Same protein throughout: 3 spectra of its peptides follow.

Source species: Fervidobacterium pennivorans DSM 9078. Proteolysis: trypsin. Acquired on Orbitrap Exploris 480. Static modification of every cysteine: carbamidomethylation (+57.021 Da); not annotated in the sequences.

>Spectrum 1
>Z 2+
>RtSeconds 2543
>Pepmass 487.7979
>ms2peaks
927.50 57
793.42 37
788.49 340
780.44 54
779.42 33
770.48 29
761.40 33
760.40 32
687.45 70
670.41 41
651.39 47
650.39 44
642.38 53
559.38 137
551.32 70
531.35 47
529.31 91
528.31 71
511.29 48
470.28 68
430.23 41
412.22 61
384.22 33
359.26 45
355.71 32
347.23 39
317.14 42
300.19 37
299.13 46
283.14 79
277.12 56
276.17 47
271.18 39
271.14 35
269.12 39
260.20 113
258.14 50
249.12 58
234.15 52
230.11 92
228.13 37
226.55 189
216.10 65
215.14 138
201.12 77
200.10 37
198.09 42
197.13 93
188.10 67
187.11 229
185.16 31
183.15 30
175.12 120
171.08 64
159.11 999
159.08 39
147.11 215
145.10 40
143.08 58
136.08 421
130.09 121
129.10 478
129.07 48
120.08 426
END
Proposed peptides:
- SVTQSLVLK, probability 99%
Matched peaks:
- 147.11: y1 +K
- 260.20: y2 +L
- 359.26: y3 +V
- 559.38: y5 +SL
- 687.45: y6 +Q
- 788.49: y7 +T
- 187.11: b2 +SV
- 129.10: y1-H2O
- 130.09: y1-NH3
- 670.41: y6-NH3
- 770.48: y7-H2O
- 159.11: a2
- 299.13: int. TQS-H2O
- 300.19: int. SLV
- 317.14: int. TQS
- 430.23: int. TQSL

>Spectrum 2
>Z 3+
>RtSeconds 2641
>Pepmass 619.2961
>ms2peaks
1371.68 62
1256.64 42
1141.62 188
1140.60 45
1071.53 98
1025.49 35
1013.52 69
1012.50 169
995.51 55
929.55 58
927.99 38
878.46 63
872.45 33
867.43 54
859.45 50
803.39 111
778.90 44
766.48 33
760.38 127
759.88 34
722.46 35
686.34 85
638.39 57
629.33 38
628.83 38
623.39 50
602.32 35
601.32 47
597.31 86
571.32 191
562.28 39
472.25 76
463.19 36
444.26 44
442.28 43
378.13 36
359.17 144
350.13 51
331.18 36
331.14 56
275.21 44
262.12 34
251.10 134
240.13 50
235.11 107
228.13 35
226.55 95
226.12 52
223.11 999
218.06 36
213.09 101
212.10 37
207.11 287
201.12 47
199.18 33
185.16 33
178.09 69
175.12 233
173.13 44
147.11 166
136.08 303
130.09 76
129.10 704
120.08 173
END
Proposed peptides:
- SYSFDDPDYKYSLKK, probability 99%
Matched peaks:
- 147.11: y1 +K
- 275.21: y2 +K
- 638.39: y5 +YSL
- 766.48: y6 +K
- 929.55: y7 +Y
- 1141.62: y9 +PD
- 571.32: y9²⁺
- 1256.64: y10 +D
- 628.83: y10²⁺
- 1371.68: y11 +D
- 686.34: y11²⁺
- 759.88: y12²⁺ +F
- 803.39: y13²⁺ +S
- 251.10: b2 +SY
- 129.10: y1-H2O
- 130.09: y1-NH3
- 223.11: a2
- 173.13: int. SL-CO
- 201.12: int. SL
- 207.11: int. SF-CO
- 213.09: int. DP
- 235.11: int. SF
- 350.13: int. SFD
- 378.13: int. FDD
- 120.08: imm(F)
- 136.08: imm(Y)
- 629.33: y10²⁺+i

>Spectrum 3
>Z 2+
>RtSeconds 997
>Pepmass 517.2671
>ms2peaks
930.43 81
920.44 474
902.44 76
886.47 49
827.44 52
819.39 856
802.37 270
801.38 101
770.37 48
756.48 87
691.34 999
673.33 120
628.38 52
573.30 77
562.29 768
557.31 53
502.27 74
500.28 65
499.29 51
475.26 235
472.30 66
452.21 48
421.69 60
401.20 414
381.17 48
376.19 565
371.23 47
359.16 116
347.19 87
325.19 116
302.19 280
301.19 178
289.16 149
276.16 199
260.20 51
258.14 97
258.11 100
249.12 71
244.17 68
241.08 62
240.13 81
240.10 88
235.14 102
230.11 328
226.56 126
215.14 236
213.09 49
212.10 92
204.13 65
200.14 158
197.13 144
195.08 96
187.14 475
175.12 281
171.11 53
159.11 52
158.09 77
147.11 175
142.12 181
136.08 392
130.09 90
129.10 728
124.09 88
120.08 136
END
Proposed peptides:
- ITQESVSGGR, probability 99%
Matched peaks:
- 175.12: y1 +R
- 289.16: y3 +GG
- 376.19: y4 +S
- 475.26: y5 +V
- 562.29: y6 +S
- 691.34: y7 +E
- 819.39: y8 +Q
- 920.44: y9 +T
- 215.14: b2 +IT
- 158.09: y1-NH3
- 673.33: y7-H2O
- 801.38: y8-H2O
- 802.37: y8-NH3
- 401.20: y8-H2O²⁺
- 902.44: y9-H2O
- 452.21: y9-NH3²⁺
- 197.13: b2-H2O
- 325.19: b3-H2O
- 187.14: a2
- 212.10: int. TQ-H2O
- 230.11: int. TQ
- 240.10: int. QE-H2O
- 258.11: int. QE

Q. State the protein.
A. Uncharacterized protein (Ferpe_1618, H9UDT4).

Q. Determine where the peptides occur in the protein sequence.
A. SYSFDDPDYKYSLKK (67-81), ITQESVSGGR (121-130), SVTQSLVLK (286-294).

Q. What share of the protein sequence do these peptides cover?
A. The coverage comes to 34 of 455 residues, or 7%.